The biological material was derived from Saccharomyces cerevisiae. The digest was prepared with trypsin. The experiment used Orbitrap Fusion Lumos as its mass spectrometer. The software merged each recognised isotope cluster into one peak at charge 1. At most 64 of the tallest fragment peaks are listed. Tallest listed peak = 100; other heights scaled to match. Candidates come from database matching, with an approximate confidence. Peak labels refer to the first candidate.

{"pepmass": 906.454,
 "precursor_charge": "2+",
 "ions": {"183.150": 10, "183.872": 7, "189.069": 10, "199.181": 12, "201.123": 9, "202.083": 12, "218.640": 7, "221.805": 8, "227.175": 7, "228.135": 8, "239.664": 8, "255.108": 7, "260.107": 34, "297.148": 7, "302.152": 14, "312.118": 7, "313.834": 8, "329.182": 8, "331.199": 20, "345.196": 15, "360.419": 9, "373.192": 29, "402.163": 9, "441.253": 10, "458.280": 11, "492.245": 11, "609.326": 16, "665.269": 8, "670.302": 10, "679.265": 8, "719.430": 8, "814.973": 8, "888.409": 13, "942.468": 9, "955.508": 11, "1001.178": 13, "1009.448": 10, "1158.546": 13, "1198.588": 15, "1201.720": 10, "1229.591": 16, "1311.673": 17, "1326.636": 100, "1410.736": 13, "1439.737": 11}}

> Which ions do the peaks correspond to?
1326.636 y11+, 260.107 b3+, 373.192 b4+, 1229.591 y10+, 609.326 y5+, 345.196 a4+, 1158.546 y9+, 1439.737 y12+, 189.069 b2+, 942.468 y7+

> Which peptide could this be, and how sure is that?
GMALLPAESWFDFSIK (prob. 99%)

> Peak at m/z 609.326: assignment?
The annotation at m/z 609.326 is y5+, which stands for the last 5 residues (DFSIK), charge 1+.

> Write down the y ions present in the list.
y5, y7, y9, y10, y11 and y12.

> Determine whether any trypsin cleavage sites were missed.
Missed cleavages: none.

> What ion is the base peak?
m/z 1326.636 = y11+; the last 11 residues (PAESWFDFSIK), charge 1+.